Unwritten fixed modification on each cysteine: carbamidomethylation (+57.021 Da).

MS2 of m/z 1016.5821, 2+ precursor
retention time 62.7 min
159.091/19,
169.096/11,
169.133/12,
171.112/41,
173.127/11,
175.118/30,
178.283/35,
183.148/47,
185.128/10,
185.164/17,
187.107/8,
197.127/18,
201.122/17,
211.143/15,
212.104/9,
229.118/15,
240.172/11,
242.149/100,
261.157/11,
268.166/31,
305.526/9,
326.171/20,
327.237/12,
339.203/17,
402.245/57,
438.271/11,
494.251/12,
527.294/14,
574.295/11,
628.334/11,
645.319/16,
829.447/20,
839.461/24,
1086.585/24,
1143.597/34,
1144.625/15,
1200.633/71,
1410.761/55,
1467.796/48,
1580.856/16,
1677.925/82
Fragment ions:
- 242.149: b3
- 1677.925: y19
- 1200.633: y14
- 402.245: y4
- 1410.761: y16
- 1467.796: y17
- 183.148: internal LP-CO
- 171.112: b2
- 1143.597: y13
- 268.166: internal PLG
- 175.118: y1
- 1086.585: y12
- 839.461: y19++
- 829.447: y9
- 201.122: internal SI
- 645.319: y7
- 1580.856: y18
- 211.143: internal LP
- 173.127: internal SI-CO
- 574.295: y6
- 185.128: internal AL
Top candidate: AVALPLGPIGGGSIALAGDGGLR
Confidence: almost certain
Alternatives: n/a
PTMs: none
Molecular formula: C90H154N26O27
Monoisotopic mass: 2031.1477 Da
Matched intensity: 73%
Bond coverage: 14 of 22
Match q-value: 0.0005
Order not fixed by the main ion series: A1-V2, P8-I9, G12-I14, A15-L16, G18-D19, G20-L22

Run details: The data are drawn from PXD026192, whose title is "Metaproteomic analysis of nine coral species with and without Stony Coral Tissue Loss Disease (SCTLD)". Sample details: organism: Meandrina meandrites; material: coral nubbin (tissue with skeleton). Enzyme: trypsin. Acquisition was done on Orbitrap Fusion Lumos.